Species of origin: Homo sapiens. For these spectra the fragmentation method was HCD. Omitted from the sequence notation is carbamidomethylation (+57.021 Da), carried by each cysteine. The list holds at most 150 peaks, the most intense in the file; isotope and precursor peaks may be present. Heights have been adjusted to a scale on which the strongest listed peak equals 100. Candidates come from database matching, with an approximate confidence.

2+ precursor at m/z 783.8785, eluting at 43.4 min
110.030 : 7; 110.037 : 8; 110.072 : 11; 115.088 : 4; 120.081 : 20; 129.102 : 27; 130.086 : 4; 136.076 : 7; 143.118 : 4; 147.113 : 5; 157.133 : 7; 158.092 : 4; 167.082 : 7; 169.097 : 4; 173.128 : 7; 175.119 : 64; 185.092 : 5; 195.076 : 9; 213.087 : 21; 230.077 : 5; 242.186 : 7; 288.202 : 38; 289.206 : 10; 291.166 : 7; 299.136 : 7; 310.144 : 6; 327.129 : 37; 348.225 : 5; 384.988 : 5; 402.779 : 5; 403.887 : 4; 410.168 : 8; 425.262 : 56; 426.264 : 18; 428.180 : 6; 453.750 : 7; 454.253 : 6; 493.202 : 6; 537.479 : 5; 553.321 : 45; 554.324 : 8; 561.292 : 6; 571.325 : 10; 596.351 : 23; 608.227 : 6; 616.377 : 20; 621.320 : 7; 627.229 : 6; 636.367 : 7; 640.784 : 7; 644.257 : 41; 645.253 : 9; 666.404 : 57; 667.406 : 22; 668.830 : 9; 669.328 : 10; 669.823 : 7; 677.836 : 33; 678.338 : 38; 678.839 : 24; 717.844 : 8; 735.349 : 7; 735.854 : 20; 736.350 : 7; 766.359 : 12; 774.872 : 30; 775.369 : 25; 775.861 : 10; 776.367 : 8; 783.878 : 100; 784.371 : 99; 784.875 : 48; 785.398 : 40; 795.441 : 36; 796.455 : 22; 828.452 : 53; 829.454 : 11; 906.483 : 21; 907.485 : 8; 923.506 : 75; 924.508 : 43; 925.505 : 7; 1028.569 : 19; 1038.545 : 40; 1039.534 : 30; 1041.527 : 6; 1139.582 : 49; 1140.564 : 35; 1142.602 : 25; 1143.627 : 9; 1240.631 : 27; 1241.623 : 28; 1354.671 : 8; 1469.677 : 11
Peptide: PN(+0.98)NTTDQELQHIR (confident)
Mods: deamidation on N2 | Chemical formula: C64H103N21O25 | Calculated monoisotopic mass: 1565.7434 Da | Precursor error: -0.6 ppm | Bond coverage: 12 of 12 | Protein match: Eukaryotic translation initiation factor 6 (EIF6, P56537) | Location: 73-85 | Organism: Homo sapiens | Neutral mass: 1565.742 Da | Residues the ladder does not order: none
Fragment assignments: 110.072 immonium H, 158.092 y1-NH3+, 175.119 y1+, 185.092 a2+, 195.076 b2-H2O+, 213.087 b2+, 230.077 int. N(+0.98)N, 288.202 y2+, 289.206 y2+ M+1, 299.136 a3+, 327.129 b3+, 410.168 b4-H2O+, 425.262 y3+, 426.264 y3+ M+1, 428.180 b4+, 453.750 y7-NH3++, 454.253 y7-NH3++ M+1, 553.321 y4+, 554.324 y4+ M+1, 561.292 y9-H2O++, 627.229 b6-NH3+, 644.257 b6+, 666.404 y5+, 667.406 y5+ M+1, 668.830 y11-H2O++, 669.328 y11-NH3++, 677.836 y11++, 678.338 y11++ M+1, 678.839 y11++ M+2, 735.349 y12++, 774.872 precursor-H2O++, 775.369 precursor-H2O++ M+1, 783.878 precursor++, 795.441 y6+, 906.483 y7-NH3+, 907.485 y7-NH3+ M+1, 923.506 y7+, 924.508 y7+ M+1, 925.505 y7+ M+2, 1038.545 y8+, 1139.582 y9+, 1240.631 y10+, 1354.671 y11+